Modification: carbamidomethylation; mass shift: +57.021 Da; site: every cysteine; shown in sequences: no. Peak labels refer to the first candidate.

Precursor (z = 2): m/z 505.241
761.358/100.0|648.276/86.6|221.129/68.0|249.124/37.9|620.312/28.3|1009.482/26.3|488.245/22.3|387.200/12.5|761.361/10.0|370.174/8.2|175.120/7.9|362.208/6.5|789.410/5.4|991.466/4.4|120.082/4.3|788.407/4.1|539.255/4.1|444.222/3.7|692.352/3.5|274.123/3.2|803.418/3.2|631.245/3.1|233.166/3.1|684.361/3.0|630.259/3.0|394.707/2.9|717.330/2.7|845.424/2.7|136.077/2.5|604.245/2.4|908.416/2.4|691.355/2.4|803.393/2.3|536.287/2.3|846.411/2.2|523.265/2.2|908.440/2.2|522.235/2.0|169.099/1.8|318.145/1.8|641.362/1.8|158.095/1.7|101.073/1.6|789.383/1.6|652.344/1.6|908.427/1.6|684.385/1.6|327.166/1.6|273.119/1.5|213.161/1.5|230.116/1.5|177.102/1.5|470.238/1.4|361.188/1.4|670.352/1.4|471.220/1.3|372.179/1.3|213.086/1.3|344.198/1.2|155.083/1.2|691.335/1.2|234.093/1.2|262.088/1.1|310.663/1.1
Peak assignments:
| m/z | ion |
|---|---|
| 175.120 | y1 |
| 387.200 | y3 |
| 488.245 | y4 |
| 648.276 | y5 |
| 761.361 | y6 |
| 908.427 | y7 |
| 249.124 | b2 |
| 362.208 | b3 |
| 522.235 | b4 |
| 158.095 | y1-NH3 |
| 273.119 | y2-NH3 |
| 370.174 | y3-NH3 |
| 470.238 | y4-H2O |
| 471.220 | y4-NH3 |
| 630.259 | y5-H2O |
| 631.245 | y5-NH3 |
| 372.179 | y6-H2O(2+) |
| 344.198 | b3-H2O |
| 221.129 | a2 |
| 1009.482 | p |
| 213.086 | internal-PD |
| 234.093 | internal-CT-CO |
| 262.088 | internal-CT |
| 274.123 | internal-IC |
| 120.082 | Imm-F |
Candidates: {"TFICTPDR": "confident"}
PTMs: only the fixed ones | Elemental formula: C43H68N12O14S | Calculated mass: 1008.4699 Da | Intensity explained: 59% | Bonds covered: 6 of 7 | Measured neutral mass: 1008.467 Da

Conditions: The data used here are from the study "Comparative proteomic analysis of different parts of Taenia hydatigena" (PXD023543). The sample derives from Taenia hydatigena. Digestion enzyme: trypsin. Acquired on TripleTOF 5600.